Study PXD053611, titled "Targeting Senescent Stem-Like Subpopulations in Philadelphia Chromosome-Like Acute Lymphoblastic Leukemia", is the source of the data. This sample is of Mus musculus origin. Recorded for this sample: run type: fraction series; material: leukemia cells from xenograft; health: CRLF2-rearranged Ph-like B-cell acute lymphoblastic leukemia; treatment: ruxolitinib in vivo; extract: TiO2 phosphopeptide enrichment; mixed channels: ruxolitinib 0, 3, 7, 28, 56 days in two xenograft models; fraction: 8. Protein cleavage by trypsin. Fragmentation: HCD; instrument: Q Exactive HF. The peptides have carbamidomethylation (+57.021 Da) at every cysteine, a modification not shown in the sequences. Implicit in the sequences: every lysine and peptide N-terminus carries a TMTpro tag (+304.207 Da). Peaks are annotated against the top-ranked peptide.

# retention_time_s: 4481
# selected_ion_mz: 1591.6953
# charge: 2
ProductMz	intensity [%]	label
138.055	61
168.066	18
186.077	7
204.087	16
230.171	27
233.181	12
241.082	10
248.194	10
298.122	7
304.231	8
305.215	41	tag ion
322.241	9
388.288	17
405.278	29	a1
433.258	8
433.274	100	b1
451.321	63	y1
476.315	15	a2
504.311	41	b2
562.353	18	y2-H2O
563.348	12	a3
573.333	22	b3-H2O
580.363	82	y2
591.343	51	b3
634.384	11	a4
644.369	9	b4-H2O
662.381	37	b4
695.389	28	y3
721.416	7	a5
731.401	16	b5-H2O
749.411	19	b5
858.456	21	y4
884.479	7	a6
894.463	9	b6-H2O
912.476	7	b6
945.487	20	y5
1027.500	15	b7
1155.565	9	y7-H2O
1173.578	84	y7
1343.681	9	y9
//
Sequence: QASASYDS(ph)EEEEEGLPMSYDEK [99%]
Modified residues: phosphorylation on S8
Formula: C119[13C]14H203N26[15N]4O55PS
Calculated monoisotopic mass: 3181.3819 Da
Matched intensity: 79%
Bonds covered: 14 of 21
Source protein: Bromodomain-containing protein 3 (Brd3, Q8K2F0)
Observed mass: 3181.376 Da
Order taken from the database: S8-E13, G14-L15, P16-M17